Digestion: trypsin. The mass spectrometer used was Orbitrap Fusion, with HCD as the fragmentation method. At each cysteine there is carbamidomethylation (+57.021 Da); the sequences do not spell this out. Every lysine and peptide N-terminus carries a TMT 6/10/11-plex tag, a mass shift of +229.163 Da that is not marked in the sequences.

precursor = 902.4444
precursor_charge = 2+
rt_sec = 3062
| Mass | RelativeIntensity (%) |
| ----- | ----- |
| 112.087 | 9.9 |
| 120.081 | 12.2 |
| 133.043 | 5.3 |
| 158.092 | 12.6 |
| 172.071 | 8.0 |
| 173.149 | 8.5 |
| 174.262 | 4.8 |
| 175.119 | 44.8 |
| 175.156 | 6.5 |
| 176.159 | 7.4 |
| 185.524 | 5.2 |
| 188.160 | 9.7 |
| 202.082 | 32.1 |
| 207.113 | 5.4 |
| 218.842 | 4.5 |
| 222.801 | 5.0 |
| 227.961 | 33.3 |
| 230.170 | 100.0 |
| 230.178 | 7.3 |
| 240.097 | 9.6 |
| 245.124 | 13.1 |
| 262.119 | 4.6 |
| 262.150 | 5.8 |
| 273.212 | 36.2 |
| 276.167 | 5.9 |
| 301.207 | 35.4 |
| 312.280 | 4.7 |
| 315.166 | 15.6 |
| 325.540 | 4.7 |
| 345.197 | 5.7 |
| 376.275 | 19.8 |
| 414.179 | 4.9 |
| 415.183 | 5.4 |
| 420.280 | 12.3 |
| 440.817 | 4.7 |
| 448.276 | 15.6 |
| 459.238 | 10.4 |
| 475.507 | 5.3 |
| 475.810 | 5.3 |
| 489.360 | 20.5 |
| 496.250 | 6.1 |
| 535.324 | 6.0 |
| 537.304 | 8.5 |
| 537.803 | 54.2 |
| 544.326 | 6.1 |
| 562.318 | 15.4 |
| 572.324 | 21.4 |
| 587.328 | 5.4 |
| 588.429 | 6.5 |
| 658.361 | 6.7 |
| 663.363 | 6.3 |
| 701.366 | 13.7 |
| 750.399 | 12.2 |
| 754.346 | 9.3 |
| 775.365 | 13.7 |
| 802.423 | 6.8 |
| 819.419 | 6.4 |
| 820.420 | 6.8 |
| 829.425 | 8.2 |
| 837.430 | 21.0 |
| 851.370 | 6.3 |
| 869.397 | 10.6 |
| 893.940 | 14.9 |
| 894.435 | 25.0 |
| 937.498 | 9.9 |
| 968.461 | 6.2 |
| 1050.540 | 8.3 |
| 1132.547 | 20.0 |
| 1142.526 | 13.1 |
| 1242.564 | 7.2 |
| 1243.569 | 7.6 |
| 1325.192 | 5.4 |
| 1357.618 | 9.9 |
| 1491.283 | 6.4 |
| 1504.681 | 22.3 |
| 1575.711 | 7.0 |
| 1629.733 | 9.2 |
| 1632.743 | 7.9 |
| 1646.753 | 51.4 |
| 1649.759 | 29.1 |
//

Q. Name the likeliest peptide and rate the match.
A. AFNTSSVNSGNSFSR 99%

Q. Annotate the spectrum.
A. 175.12 y_1+, 262.15 y_2+, 496.25 y_4+, 754.35 y_7+, 1242.56 y_12+, 301.21 b_1+, 448.28 b_2+, 562.32 b_3+, 663.36 b_4+, 750.40 b_5+, 837.43 b_6+, 1050.54 b_8+, 158.09 y_1-NH3+, 245.12 y_2-NH3+, 851.37 y_8-NH3+, 819.42 b_6-H2O+, 273.21 a_1+, 420.28 a_2+, 112.09 immonium R-NH3, 120.08 immonium F, 230.17 tag ion, 820.42 b_6-H2O+ 13C, 1243.57 y_12+ 13C

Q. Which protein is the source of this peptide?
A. Lamin-B receptor (LBR, Q8MLV1), residues 170 to 184.

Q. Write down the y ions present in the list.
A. y1, y2, y4, y7 and y12.

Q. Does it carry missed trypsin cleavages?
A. Count: 0.

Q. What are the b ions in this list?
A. b1, b2, b3, b4, b5, b6 and b8.